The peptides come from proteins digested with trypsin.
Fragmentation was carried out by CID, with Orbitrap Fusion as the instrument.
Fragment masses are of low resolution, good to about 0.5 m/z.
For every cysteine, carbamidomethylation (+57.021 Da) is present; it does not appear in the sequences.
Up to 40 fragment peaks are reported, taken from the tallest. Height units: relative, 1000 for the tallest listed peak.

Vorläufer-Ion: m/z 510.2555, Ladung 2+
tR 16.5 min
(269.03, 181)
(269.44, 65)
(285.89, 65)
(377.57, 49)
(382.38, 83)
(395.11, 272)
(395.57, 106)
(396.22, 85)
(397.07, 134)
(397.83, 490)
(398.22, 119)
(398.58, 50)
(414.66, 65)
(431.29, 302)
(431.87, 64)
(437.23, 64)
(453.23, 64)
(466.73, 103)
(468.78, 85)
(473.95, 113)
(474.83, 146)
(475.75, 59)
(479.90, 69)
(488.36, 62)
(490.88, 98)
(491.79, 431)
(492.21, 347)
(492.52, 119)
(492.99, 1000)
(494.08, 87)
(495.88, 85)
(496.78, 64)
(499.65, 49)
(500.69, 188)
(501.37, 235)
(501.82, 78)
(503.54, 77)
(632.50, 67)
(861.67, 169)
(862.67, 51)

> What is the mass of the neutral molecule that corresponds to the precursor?
1018.496 Da, where the mass equals 2 times (m/z − 1.00728).

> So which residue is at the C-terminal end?
Lysine (K).

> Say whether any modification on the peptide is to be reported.
The answer is no.

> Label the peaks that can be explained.
632.50 → y5
861.67 → y7
431.29 → y7^2+
466.73 → y8^2+
501.37 → parent-H2O^2+
862.67 → y7 iso1

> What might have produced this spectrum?
SANDDELKK
Probability: 99%